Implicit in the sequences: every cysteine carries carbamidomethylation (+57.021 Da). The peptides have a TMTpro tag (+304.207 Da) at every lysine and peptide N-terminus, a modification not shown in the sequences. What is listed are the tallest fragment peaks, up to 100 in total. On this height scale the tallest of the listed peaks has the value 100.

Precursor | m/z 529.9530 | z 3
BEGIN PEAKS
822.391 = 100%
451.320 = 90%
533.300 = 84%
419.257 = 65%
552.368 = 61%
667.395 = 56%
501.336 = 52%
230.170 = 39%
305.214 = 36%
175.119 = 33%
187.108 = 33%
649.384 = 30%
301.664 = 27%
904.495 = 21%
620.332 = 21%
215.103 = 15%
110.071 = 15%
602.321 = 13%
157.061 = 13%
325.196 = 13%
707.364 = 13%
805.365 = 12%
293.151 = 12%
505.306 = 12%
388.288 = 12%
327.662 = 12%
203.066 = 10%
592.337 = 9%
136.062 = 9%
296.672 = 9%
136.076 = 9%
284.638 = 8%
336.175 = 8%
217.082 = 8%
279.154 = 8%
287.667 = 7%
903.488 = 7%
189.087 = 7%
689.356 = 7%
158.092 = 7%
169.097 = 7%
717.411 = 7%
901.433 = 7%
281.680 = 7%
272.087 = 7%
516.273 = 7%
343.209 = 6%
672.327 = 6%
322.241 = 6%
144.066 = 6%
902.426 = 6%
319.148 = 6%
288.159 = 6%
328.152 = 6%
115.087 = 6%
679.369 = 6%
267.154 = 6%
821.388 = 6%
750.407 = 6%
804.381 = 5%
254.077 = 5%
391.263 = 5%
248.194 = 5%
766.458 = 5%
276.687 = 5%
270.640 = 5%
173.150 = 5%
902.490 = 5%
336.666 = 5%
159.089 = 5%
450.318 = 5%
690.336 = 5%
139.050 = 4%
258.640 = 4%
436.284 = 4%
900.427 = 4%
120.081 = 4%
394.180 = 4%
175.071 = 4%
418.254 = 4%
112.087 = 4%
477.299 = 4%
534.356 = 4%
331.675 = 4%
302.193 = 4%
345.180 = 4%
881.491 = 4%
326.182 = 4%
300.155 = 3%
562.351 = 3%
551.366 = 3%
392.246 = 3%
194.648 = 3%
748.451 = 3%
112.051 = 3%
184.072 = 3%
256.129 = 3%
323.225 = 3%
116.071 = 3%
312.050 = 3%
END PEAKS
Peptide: NNSSDVDTK (99%)
Cleavages seen: 8 of 8; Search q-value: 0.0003; Protein match: CBP80/20-dependent translation initiation factor (CTIF, O43310)
Annotated peaks:
157.06,internal SS-H2O
175.07,internal SS
187.11,internal DV-CO
189.09,internal DT-CO
203.07,internal SD
215.10,internal DV
217.08,internal DT
276.69,y2++
305.21,tag ion
325.20,y3-H2O++
391.26,a1
419.26,b1
451.32,y1
505.31,a2
516.27,b2-NH3
533.30,b2
534.36,y2-H2O
552.37,y2
592.34,a3
602.32,b3-H2O
620.33,b3
649.38,y3-H2O
667.40,y3
679.37,a4
689.36,b4-H2O
690.34,b4-NH3
707.36,b4
748.45,y4-H2O
766.46,y4
804.38,b5-H2O
805.37,b5-NH3
822.39,b5
881.49,y5

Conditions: Sampled organism(s): Homo sapiens. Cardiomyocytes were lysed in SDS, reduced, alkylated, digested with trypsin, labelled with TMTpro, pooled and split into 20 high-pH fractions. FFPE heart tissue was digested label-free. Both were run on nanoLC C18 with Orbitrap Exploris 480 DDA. Digestion: trypsin. Mass spectrometer Orbitrap Exploris 480, fragmentation HCD.